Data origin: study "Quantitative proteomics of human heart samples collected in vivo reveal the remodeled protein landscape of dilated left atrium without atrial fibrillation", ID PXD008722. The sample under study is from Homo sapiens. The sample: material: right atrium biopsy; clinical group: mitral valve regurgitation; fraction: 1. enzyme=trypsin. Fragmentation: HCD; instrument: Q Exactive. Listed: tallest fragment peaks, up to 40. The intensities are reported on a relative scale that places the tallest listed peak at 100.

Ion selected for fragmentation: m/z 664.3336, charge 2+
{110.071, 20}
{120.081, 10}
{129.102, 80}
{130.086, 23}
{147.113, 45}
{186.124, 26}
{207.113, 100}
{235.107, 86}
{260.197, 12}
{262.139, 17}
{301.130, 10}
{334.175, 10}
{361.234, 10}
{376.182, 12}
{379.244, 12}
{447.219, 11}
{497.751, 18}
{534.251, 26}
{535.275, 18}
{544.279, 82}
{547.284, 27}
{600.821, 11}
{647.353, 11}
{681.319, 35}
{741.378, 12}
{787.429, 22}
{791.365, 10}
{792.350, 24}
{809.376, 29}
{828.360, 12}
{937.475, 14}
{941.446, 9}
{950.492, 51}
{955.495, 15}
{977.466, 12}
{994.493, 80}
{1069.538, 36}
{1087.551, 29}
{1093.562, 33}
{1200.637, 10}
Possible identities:
* SFVGKQFSANDK, probability 99%
Mods: none
Calculated mass: 1326.6568 Da
Precursor error: -3.1 ppm
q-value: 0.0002
Source protein: Phosphoglucomutase-1 (PGM1, P36871)
Species: Homo sapiens
Stretches of unproven order: S1-F2
What each peak is:
{110.071, 20} none
{120.081, 10} imm F
{129.102, 80} y(1)-H2O
{130.086, 23} y(1)-NH3
{147.113, 45} y(1)
{186.124, 26} int. GK
{207.113, 100} a(2)
{235.107, 86} b(2)
{260.197, 12} none
{262.139, 17} y(2)
{301.130, 10} none
{334.175, 10} b(3)
{361.234, 10} none
{376.182, 12} y(3)
{379.244, 12} none
{447.219, 11} y(4)
{497.751, 18} y(9)^2+
{534.251, 26} y(5)
{535.275, 18} none
{544.279, 82} none
{547.284, 27} y(10)^2+
{600.821, 11} none
{647.353, 11} b(6)
{681.319, 35} y(6)
{741.378, 12} none
{787.429, 22} none
{791.365, 10} y(7)-H2O
{792.350, 24} y(7)-NH3
{809.376, 29} y(7)
{828.360, 12} none
{937.475, 14} y(8)
{941.446, 9} none
{950.492, 51} none
{955.495, 15} none
{977.466, 12} y(9)-NH3
{994.493, 80} y(9)
{1069.538, 36} none
{1087.551, 29} none
{1093.562, 33} y(10)
{1200.637, 10} none
Looks chimeric with: KLHYNEGLNIK, 2+, precursor 664.87. Ions: 260.197 -> y(2), 379.244 -> b(3), 787.429 -> y(7), 950.492 -> y(8), 955.495 -> b(8), 1069.538 -> b(9), 1087.551 -> y(9), 1200.637 -> y(10)